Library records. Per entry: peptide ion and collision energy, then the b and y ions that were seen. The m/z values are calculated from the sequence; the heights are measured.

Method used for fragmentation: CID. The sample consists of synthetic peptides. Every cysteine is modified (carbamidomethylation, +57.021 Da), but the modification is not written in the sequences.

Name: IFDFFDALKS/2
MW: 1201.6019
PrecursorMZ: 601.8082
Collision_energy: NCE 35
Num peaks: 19
234.1448 14 y2
261.1598 23 b2
347.2289 3 y3
376.1867 13 b3
418.2660 4 y4
471.7320 4 y8(2+)
523.2551 11 b4
533.2930 12 y5
545.2662 8 y9(2+)
549.2869 48 b9(2+)
670.3235 10 b5
680.3614 17 y6
785.3505 14 b6
827.4298 18 y7
856.3876 9 b7
942.4567 100 y8
969.4716 83 b8
1089.5251 13 y9
1097.5667 5 b9

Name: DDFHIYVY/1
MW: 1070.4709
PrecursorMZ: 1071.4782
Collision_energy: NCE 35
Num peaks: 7
515.1885 25 b4
628.2725 46 b5
694.3559 3 y5
791.3359 52 b6
841.4243 11 y6
890.4043 100 b7
956.4512 1 y7

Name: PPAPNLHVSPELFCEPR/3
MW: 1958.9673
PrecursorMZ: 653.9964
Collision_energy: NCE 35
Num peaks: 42
195.1128 1 b2
201.1108 1 y3(2+)
266.1499 2 b3
272.1717 23 y2
354.6603 2 y5(2+)
363.2027 2 b4
364.1979 45 b7(2+)
401.2143 4 y3
411.2024 2 y6(2+)
413.7321 31 b8(2+)
457.2481 79 b9(2+)
475.7237 2 y7(2+)
477.2456 2 b5
505.7745 8 b10(2+)
524.2501 100 y8(2+)
561.2449 22 y4
567.7661 20 y9(2+)
570.2958 26 b11(2+)
590.3297 20 b6
617.3002 9 y10(2+)
626.8379 32 b12(2+)
685.8297 4 y11(2+)
700.3721 7 b13(2+)
708.3134 31 y5
727.3886 32 b7
742.3718 5 y12(2+)
780.3874 9 b14(2+)
799.3932 7 y13(2+)
821.3975 19 y6
826.4570 24 b8
844.9087 42 b15(2+)
847.9196 17 y14(2+)
883.4382 8 y15(2+)
893.4351 3 b16(2+)
913.4890 45 b9
931.9645 25 y16(2+)
950.4400 7 y7
1047.4928 53 y8
1134.5248 31 y9
1139.5844 2 b11
1233.5933 5 y10
1252.6685 2 b12

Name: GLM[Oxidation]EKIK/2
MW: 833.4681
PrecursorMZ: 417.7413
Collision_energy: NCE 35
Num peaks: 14
147.1128 18 y1
171.1128 24 b2
259.1708 2 y4(2+)
260.1969 13 y2
318.1482 11 b3
332.6885 100 y5(2+)
344.6885 4 b6(2+)
388.2918 22 y3
389.2306 27 y6(2+)
447.1908 9 b4
517.3344 40 y4
575.2858 9 b5
664.3698 84 y5
688.3698 38 b6

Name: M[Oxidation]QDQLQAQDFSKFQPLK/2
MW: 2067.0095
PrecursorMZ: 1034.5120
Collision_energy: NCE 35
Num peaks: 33
357.2496 50 y3
391.1282 9 b3
485.3082 8 y4
519.1868 16 b4
619.3324 1 y10(2+)
632.2708 46 b5
654.8510 4 y11(2+)
718.8802 7 y12(2+)
760.3294 27 b6
775.4223 5 y13(2+)
792.3616 1 b13(2+)
831.3665 30 b7
839.4516 53 y14(2+)
847.5036 38 y7
856.3909 9 b14(2+)
896.9650 42 y15(2+)
904.9172 9 b15(2+)
959.4251 22 b8
960.9943 12 y16(2+)
961.4593 18 b16(2+)
994.5720 100 y8
1074.4520 19 b9
1109.5990 49 y9
1221.5205 21 b10
1237.6576 38 y10
1308.6947 95 y11
1436.6475 48 b12
1549.8373 17 y13
1583.7158 12 b13
1677.8959 14 y14
1711.7744 48 b14
1792.9229 6 y15
1808.8273 2 b15

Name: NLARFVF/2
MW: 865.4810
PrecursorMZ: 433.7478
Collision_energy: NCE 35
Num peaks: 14
166.0863 28 y1
228.1343 34 b2
265.1547 2 y2
299.1714 5 b3
320.1843 1 y5(2+)
351.2083 15 b6(2+)
376.7263 7 y6(2+)
412.2231 3 y3
455.2725 4 b4
568.3242 10 y4
602.3409 4 b5
639.3613 100 y5
701.4093 56 b6
752.4454 3 y6

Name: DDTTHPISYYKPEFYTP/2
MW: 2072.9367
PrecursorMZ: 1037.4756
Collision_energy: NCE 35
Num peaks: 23
570.2155 16 b5
667.2682 1 b6
753.3454 10 y6
774.3542 2 b13(2+)
780.3522 15 b7
821.4010 5 y13(2+)
847.8885 5 b14(2+)
867.3843 8 b8
871.9249 4 y14(2+)
881.4404 7 y7
922.4487 16 y15(2+)
929.4202 28 b15(2+)
979.9622 100 y16(2+)
1044.5037 1 y8
1193.5110 33 b10
1207.5670 4 y9
1294.5990 8 y10
1321.6060 23 b11
1407.6831 3 y11
1504.7358 39 y12
1547.7013 3 b13
1694.7697 3 b14
1857.8330 2 b15

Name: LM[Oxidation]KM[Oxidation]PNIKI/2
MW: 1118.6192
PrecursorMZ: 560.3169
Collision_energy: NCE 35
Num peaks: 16
244.1656 6 y4(2+)
260.1969 18 y2
261.1267 21 b2
373.2809 6 y3
374.1800 3 b6(2+)
389.2217 12 b3
430.2571 21 y7(2+)
487.3239 9 y4
494.7696 100 b8(2+)
503.7748 67 y8(2+)
536.2571 24 b4
584.3766 36 y5
731.4120 24 y6
747.3528 6 b6
859.5070 42 y7
860.4368 52 b7

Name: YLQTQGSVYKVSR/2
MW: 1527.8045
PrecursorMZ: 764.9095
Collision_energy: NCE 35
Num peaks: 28
262.1510 14 y2
277.1547 12 b2
361.2194 17 y3
376.2267 3 y6(2+)
405.2133 14 b3
419.7427 3 y7(2+)
448.2534 3 y8(2+)
489.3144 25 y4
506.2609 15 b4
512.2827 5 y9(2+)
562.8066 18 y10(2+)
584.8035 5 b10(2+)
626.8359 58 y11(2+)
634.3195 15 b5
652.3777 48 y5
683.3779 29 y12(2+)
691.3409 6 b6
751.4461 15 y6
838.4781 25 y7
877.4414 9 b8
895.4996 100 y8
1023.5582 52 y9
1040.5048 5 b9
1124.6058 57 y10
1168.5997 3 b10
1252.6644 9 y11
1267.6681 14 b11
1354.7002 2 b12

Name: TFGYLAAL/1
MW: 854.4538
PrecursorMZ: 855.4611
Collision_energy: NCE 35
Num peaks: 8
387.2602 3 y4
469.2082 3 b4
550.3235 3 y5
582.2922 27 b5
607.3450 11 y6
653.3293 44 b6
724.3665 100 b7
754.4134 3 y7